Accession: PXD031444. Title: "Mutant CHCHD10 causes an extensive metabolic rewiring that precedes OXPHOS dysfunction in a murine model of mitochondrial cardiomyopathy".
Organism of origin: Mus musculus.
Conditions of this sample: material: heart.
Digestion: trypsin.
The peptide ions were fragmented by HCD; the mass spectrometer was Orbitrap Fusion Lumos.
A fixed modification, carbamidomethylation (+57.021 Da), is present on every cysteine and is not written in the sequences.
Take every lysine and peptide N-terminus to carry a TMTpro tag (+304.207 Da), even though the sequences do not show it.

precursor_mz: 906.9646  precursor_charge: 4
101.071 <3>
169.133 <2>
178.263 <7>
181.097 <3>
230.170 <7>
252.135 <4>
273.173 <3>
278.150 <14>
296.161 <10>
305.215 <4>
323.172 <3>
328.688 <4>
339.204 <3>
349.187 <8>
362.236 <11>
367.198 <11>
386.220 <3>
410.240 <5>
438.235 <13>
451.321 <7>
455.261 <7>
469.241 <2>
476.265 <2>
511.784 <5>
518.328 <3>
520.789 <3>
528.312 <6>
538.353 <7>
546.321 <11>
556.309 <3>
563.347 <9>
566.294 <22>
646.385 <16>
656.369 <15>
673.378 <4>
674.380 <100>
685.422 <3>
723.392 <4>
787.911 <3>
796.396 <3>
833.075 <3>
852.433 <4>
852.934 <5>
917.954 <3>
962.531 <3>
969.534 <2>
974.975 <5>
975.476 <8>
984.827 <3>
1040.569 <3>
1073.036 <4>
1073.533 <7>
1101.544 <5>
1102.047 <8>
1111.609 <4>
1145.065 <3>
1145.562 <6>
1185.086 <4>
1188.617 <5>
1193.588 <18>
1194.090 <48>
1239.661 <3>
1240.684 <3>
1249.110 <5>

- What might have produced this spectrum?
  GPSQPPTAAQPSGPVNMEETRPEGGYFSK
Chance of being right: 0.99

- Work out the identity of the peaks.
    101.07 imm. Q
  278.15 int. PPT-H2O
  296.16 int. PPT
  305.22 cleaved tag
  323.17 int. QPP
  362.24 b1
  367.20 int. PPTA
  438.24 int. PPTAA
  451.32 y1
  469.24 int. PTAAQ
  518.33 a3
  528.31 b3-H2O
  538.35 y2
  546.32 b3
  566.29 int. PPTAAQ
  646.39 a4
  656.37 b4-H2O
  674.38 b4
  685.42 y3
  723.39 y10^2+
  787.91 y11^2+
  852.43 y12^2+
  852.93 y12^2+ iso1
  917.95 y13^2+
  962.53 y6
  969.53 b7
  974.98 y14^2+
  975.48 y14^2+ iso1
  1040.57 b8
  1073.04 y16^2+
  1073.53 y16^2+ iso1
  1101.54 y17^2+
  1102.05 y17^2+ iso1
  1111.61 b9
  1145.07 y18^2+
  1145.56 y18^2+ iso1
  1185.09 y19-NH3^2+
  1188.62 y8
  1193.59 y19^2+
  1194.09 y19^2+ iso1
  1239.66 b10
  1249.11 y20-NH3^2+

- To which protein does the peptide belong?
  PALM2-AKAP2 fusion protein (Pakap, O54931), residues 871 to 899.